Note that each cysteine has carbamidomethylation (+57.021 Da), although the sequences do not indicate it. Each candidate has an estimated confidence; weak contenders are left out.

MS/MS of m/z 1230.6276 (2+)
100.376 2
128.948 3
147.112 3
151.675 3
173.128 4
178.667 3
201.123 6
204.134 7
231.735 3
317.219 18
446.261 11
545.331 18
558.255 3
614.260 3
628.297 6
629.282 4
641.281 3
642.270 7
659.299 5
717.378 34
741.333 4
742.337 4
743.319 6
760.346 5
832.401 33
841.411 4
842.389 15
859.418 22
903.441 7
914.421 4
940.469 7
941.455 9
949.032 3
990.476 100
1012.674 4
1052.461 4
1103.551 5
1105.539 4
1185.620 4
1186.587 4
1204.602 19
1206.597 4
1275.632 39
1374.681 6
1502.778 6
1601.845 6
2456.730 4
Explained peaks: 147.112 -> y1+ +K; 204.134 -> y2+ +G; 317.219 -> y3+ +L; 446.261 -> y4+ +E; 545.331 -> y5+ +V; 717.378 -> y7+ +GD; 832.401 -> y8+ +N[+0.9840]; 903.441 -> y9+ +A; 990.476 -> y10+ +S; 1103.551 -> y11+ +I; 1204.602 -> y12+ +T; 1275.632 -> y13+ +A; 1502.778 -> y15+ +QV; 1601.845 -> y16+ +V; 201.123 -> b2+ +TV; 760.346 -> b7+; 859.418 -> b8+ +V; 1185.620 -> b11+ +VQV; 1186.587 -> y12-H2O+; 628.297 -> b6-H2O+; 629.282 -> b6-NH3+; 742.337 -> b7-H2O+; 743.319 -> b7-NH3+; 841.411 -> b8-H2O+; 842.389 -> b8-NH3+; 940.469 -> b9-H2O+; 941.455 -> b9-NH3+; 173.128 -> a2+
Interpretation: TVTNTENVVQVATISAN[+0.9840]GDVELGK (0.99)
Modified residues: deamidation on N17
Chemical formula: C103H174N28O41
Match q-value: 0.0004
Protein: Chaperonin HSP60, mitochondrial (HSP60, Q37683)
Species: Trypanosoma brucei
Precursor neutral mass: 2459.241 Da

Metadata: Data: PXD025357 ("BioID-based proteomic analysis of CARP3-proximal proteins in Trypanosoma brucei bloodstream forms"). This sample is of Trypanosoma brucei origin. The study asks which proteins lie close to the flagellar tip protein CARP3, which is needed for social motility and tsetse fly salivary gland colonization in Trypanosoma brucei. Sample details: material: cells; time: bloodstream form. Digestion: trypsin. The instrument used was Q Exactive. Processing: isotope clusters collapsed and converted to charge 1; other peaks left as measured.